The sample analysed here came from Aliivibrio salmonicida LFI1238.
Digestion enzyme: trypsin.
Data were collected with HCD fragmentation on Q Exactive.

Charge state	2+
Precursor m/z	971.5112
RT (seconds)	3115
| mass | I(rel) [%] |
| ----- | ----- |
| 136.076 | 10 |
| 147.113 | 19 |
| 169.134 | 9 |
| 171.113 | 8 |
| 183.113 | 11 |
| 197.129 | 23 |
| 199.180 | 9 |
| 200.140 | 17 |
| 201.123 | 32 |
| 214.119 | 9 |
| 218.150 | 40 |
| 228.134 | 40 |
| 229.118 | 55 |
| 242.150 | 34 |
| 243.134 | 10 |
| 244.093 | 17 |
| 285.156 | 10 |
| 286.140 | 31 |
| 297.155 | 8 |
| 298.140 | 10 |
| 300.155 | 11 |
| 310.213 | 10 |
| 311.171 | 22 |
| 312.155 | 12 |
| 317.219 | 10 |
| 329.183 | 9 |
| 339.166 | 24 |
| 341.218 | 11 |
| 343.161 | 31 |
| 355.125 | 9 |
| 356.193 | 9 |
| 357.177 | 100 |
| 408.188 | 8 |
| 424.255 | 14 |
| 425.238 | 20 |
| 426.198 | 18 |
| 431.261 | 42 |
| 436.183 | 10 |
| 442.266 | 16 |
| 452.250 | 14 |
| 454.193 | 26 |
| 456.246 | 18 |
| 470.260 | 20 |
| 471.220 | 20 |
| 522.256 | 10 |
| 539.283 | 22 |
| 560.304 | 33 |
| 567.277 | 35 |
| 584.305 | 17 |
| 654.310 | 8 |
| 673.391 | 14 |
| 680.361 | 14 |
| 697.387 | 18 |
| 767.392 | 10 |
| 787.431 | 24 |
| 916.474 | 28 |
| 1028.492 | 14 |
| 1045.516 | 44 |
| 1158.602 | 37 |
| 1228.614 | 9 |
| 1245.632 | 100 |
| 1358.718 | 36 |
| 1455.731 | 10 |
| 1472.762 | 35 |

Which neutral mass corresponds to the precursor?
Multiplying (m/z − 1.00728) by 2 gives a neutral mass of 1941.008 Da.

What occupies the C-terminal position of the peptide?
Residue: lysine (K).

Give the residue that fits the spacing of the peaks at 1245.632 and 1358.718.
Measured gap 113.086 versus residue mass 113.084: a match to leucine or isoleucine (L/I).

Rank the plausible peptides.
GAIDLNLSLEENLENVAK
Confidence: confident
Could also be: n/a

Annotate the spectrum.
y1 (147.113), internal-VA (171.113), y2-H2O (200.140), y2-NH3 (201.123), internal-NV (214.119), y2 (218.150), internal-LN (228.134), internal-ID (229.118), b3 (242.150), internal-LE (243.134), internal-EN (244.093), internal-NVA (285.156), internal-AID (300.155), y3 (317.219), a4 (329.183), b4-H2O (339.166), internal-LNL (341.218), internal-DLN (343.161), b4 (357.177), y4 (431.261), a5 (442.266), b5-H2O (452.250), internal-IDLN (456.246), b5 (470.260), internal-NLEN (471.220), y5 (560.304), b6-NH3 (567.277), b6 (584.305), y6 (673.391), b7-NH3 (680.361), b7 (697.387), b8-NH3 (767.392), y7 (787.431), y8 (916.474), y9-NH3 (1028.492), y9 (1045.516), y10 (1158.602), y11-NH3 (1228.614), y11 (1245.632), y12 (1358.718), y13-NH3 (1455.731), y13 (1472.762)

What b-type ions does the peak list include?
b3, b4, b5, b6 and b7.

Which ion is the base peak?
At m/z 1245.632: y11, corresponding to the last 11 residues (SLEENLENVAK), charge 1+.

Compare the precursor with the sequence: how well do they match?
+1.2 ppm, based on a calculated m/z of 971.5100.

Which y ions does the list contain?
y1, y2, y3, y4, y5, y6, y7, y8, y9, y10, y11, y12 and y13.